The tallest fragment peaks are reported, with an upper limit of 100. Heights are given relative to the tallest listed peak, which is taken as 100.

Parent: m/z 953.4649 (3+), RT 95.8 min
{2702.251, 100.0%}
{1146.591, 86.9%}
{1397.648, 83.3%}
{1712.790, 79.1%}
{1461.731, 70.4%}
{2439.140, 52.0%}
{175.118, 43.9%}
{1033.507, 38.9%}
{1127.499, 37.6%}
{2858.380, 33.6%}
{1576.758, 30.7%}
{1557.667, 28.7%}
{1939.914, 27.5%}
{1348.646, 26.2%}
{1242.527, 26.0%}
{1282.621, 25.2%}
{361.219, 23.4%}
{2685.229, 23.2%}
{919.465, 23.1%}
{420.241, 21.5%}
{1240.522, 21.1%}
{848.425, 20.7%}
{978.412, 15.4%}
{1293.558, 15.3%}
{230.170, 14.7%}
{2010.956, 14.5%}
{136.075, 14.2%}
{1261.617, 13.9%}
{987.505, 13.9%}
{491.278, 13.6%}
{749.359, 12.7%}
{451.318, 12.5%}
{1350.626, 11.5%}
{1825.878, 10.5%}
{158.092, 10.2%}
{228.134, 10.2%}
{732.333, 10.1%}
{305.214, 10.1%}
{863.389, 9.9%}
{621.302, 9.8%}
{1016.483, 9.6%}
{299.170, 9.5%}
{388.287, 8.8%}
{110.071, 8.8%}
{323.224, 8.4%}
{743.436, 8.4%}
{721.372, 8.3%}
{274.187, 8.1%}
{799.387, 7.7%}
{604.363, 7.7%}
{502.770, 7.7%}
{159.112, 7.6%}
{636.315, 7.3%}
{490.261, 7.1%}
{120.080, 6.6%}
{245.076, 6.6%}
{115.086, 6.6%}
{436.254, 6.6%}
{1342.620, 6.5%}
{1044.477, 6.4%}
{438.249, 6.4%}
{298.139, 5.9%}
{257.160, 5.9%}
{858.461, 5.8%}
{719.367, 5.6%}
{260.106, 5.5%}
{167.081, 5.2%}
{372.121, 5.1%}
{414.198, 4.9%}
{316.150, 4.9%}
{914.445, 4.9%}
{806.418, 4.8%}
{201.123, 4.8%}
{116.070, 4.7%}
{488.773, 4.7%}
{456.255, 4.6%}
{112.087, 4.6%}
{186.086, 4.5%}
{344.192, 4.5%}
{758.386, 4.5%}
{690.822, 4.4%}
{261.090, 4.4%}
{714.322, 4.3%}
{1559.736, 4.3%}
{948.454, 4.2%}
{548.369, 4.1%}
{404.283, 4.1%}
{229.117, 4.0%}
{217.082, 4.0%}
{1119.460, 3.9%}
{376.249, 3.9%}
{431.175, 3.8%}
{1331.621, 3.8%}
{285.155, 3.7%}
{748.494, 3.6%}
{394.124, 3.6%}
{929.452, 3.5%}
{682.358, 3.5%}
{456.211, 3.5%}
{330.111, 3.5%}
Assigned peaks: imm. R-NH3 at 112.087; imm. Y at 136.075; y1-NH3 at 158.092; y1 at 175.118; internal-NA at 186.086; internal-LS at 201.123; internal-ES at 217.082; internal-LN at 228.134; internal-DL at 229.117; internal-DE at 245.076; y2-NH3 at 257.160; internal-QM at 260.106; internal-ME at 261.090; y2 at 274.187; internal-NAV at 285.155; internal-DLS-H2O at 298.139; internal-LNA at 299.170; tag ion at 305.214; internal-DLS at 316.150; y3-NH3 at 344.192; y3 at 361.219; internal-YDD at 394.124; internal-DLNA at 414.198; b1 at 420.241; internal-DDLS at 431.175; b5^2 at 438.249; internal-ALRD at 456.255; y4 at 490.261; b2 at 491.278; b6^2 at 502.770; b3 at 604.363; y5 at 621.302; y6-NH3 at 732.333; b4-NH3 at 743.436; y6 at 749.359; b11^2 at 799.387; y7 at 848.425; b5-NH3 at 858.461; y8 at 919.465; b6-NH3 at 987.505; y9-NH3 at 1016.483; y9 at 1033.507; y10 at 1146.591; y11 at 1261.617; b8 at 1282.621; y12-NH3 at 1331.621; y12 at 1348.646; b9 at 1397.648; y13 at 1461.731; y14-NH3 at 1559.736; y14 at 1576.758; b12 at 1712.790; b13 at 1825.878; b14 at 1939.914; b15 at 2010.956; y21 at 2439.140; parent at 2858.380
Possible peptides:
1. [+304.2071]-DALRDEYDDLSDLNAVQMESVR (confidence 99%)
Elemental formula: C113[13C]7H193N31[15N]2O45S | Theoretical neutral mass: 2857.3725 Da | Precursor error: +0.1 ppm | Share of listed intensity explained: 67% | Order not shown by the fragments: R4-D5, Y7-D8

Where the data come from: This sample is of Mus musculus origin. Conditions of this sample: material: chondrocytes; extract: total protein (unenriched); fraction: 09. Protein cleavage by trypsin. Acquisition instrument: Orbitrap Fusion Lumos.